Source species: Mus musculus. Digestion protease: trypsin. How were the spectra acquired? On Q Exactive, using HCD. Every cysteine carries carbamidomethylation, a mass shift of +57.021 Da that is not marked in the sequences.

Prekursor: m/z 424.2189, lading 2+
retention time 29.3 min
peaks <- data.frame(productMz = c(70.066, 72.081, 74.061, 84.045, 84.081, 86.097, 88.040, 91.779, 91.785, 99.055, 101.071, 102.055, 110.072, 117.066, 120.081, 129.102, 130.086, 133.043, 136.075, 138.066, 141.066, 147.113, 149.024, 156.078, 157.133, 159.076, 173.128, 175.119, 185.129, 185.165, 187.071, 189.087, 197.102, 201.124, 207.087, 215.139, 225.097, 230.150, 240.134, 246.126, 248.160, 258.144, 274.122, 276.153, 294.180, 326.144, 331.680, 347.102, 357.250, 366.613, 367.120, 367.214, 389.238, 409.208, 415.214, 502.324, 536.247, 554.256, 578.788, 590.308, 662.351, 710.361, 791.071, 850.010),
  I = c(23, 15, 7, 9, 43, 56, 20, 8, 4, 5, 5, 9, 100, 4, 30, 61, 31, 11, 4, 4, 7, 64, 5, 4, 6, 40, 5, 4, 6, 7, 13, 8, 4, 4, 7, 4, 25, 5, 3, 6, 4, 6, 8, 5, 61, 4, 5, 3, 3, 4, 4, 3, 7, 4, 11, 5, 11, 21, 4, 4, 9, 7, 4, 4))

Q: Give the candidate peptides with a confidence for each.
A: HSTLDFK 0.99

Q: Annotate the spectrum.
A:
- H immonium, 110.07
- y1, 147.11
- y1-18, 129.10
- y2, 294.18
- L/I immonium, 86.10
- K-17 immonium, 84.08
- y1-17, 130.09
- F immonium, 120.08
- b2, 225.10
- b5, 554.26
- D immonium, 88.04
- b5-18, 536.25
- prec-18(2+), 415.21
- int ST, 189.09
- b2-18, 207.09
- T immonium, 74.06
- y3, 409.21
- a2, 197.10
- int TL, 215.14
- b3, 326.14

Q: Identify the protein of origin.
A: Spermine synthase (Sms, P97355), residues 6 to 12.

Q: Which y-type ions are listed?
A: y1, y2 and y3.